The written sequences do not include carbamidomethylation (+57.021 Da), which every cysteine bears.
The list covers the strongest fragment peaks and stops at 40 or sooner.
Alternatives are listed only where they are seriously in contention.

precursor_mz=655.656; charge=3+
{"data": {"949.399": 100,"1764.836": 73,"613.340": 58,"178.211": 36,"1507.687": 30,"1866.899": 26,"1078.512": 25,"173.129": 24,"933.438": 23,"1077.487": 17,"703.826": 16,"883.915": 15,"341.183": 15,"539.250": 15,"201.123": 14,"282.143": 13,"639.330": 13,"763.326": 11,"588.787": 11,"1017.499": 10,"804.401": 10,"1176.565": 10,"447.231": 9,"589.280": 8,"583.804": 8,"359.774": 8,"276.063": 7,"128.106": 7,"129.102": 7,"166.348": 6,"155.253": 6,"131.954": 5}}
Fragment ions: 447.231 (y4) | 763.326 (y8) | 949.399 (y10) | 1077.487 (y11) | 539.250 (y11++) | 1176.565 (y12) | 588.787 (y12++) | 703.826 (y14++) | 1507.687 (y15) | 1764.836 (y18) | 933.438 (y19++) | 201.123 (b2) | 341.183 (b4-H2O) | 173.129 (a2)
Candidate peptides:
* VTGTVTTEVKGEGSGDNTGR (high)
Modifications: none
Formula: C78H133N25O34
Theoretical neutral mass: 1963.9447 Da
Precursor neutral mass: 1963.946 Da
Order not shown by the fragments: G3-V5, T7-E8, G11-E12, G13-D16, N17-R20

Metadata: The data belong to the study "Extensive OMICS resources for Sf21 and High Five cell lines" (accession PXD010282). The study covers Spodoptera frugiperda and Trichoplusia ni. Protein digestion was performed with trypsin. Processing: isotope clusters collapsed and converted to charge 1; other peaks left as measured.